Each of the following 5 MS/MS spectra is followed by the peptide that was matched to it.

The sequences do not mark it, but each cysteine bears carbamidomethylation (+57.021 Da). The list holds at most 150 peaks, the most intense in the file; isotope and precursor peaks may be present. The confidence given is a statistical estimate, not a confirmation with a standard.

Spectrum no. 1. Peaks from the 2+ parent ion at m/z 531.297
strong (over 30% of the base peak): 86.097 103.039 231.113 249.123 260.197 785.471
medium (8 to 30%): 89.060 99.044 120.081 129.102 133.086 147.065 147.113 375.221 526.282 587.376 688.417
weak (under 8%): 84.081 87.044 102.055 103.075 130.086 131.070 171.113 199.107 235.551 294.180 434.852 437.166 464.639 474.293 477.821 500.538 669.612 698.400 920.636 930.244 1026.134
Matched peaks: 147.113: y1, 260.197: y2, 375.221: y3, 474.293: y4, 587.376: y5, 688.417: y6, 785.471: y7, 129.102: y1-H2O, 130.086: y1-NH3, 102.055: a1, 249.123: a2, 171.113: internal PT-CO, 199.107: internal PT, 526.282: internal PTLVD, 84.081: imm. K-NH3, 86.097: imm. L/I, 120.081: imm. F
Rank 1: EFPTLVDLK
Probability: 99%
Other contenders: none
Protein: alpha-L-rhamnosidase (Fjoh_4085, A5FCH3)

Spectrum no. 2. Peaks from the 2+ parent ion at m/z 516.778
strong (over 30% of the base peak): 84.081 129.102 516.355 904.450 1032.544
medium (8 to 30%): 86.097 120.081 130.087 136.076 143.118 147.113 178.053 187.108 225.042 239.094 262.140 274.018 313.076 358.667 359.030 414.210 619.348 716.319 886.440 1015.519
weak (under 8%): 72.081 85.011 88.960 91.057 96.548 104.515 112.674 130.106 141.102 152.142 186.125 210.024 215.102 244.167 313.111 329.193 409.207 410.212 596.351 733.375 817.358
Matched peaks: 147.113: y1, 262.140: y2, 409.207: y3, 619.348: y5, 904.450: y8, 186.125: b2, 414.210: b4, 886.440: b8, 129.102: y1-H2O, 130.087: y1-NH3, 1032.544: prec, 84.081: imm. K-NH3, 86.097: imm. L/I, 120.081: imm. F, 130.106: y1-H2O isotope
Rank 1: KGNNPLFDK
Probability: 99%
Other contenders: none

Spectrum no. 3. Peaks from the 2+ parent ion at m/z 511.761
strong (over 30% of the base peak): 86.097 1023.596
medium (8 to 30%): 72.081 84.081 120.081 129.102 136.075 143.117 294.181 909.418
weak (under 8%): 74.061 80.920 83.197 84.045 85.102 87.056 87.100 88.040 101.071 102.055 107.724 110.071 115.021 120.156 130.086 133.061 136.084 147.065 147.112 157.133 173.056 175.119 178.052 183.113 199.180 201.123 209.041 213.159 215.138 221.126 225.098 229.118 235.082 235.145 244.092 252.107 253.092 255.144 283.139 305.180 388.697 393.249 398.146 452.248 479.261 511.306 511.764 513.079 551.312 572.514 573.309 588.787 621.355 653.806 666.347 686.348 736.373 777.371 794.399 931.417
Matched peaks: 147.112: y1, 305.180: y3, 452.248: y4, 551.312: y5, 666.347: y6, 794.399: y7, 909.418: y8, 229.118: b2, 129.102: y1-H2O, 130.086: y1-NH3, 777.371: y7-NH3, 388.697: y7-H2O++, 201.123: a2, 244.092: internal DQ, 72.081: imm. V, 84.045: imm. Q-NH3, 84.081: imm. K-NH3, 86.097: imm. L/I, 88.040: imm. D, 101.071: imm. Q, 120.081: imm. F, 87.100: imm. L/I isotope
Rank 1: IDQDVFSAK
Probability: 99%
Other contenders: none

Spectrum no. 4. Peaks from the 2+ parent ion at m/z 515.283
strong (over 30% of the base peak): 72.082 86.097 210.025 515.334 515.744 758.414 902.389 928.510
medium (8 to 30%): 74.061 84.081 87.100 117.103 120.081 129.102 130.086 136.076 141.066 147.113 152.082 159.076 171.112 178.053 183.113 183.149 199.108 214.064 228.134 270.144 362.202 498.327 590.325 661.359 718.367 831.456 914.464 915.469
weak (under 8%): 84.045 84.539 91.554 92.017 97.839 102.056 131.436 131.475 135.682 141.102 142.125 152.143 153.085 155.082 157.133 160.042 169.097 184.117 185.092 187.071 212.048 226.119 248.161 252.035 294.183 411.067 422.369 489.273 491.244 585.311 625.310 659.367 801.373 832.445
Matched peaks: 147.113: y1, 831.456: y7, 928.510: y8, 199.108: b2, 129.102: y1-H2O, 130.086: y1-NH3, 74.061: a1, 171.112: a2, 72.082: imm. V, 84.045: imm. Q-NH3, 84.081: imm. K-NH3, 86.097: imm. L/I, 87.100: imm. L/I isotope
Rank 1: TPQTLVQDK
Probability: 95%
Other contenders: none
Protein: Translocation and assembly module TamB C-terminal domain-containing protein (SAMN05444388_11394, A0A1M5UCF7)

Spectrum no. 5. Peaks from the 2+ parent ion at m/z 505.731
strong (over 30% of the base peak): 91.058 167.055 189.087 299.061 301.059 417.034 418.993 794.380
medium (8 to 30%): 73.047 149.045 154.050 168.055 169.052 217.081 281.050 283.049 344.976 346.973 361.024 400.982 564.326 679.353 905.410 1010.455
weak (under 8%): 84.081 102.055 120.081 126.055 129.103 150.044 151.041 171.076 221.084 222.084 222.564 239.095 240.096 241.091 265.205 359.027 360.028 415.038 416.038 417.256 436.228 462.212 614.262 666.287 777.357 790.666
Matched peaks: 417.256: y3, 564.326: y4, 679.353: y5, 794.380: y6, 462.212: y7++, 217.081: b2, 129.103: y1-H2O, 777.357: y6-NH3, 905.410: y7-H2O, 189.087: a2, 1010.455: prec, 84.081: imm. K-NH3, 102.055: imm. E, 120.081: imm. F
Rank 1: SEDDFNRK
Probability: 99%
Other contenders: none

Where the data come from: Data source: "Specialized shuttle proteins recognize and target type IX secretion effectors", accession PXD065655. The sample was prepared from Flavobacterium johnsoniae. Protease used: trypsin. Instrument for these spectra: Q Exactive Plus. The software merged each recognised isotope cluster into one peak at charge 1.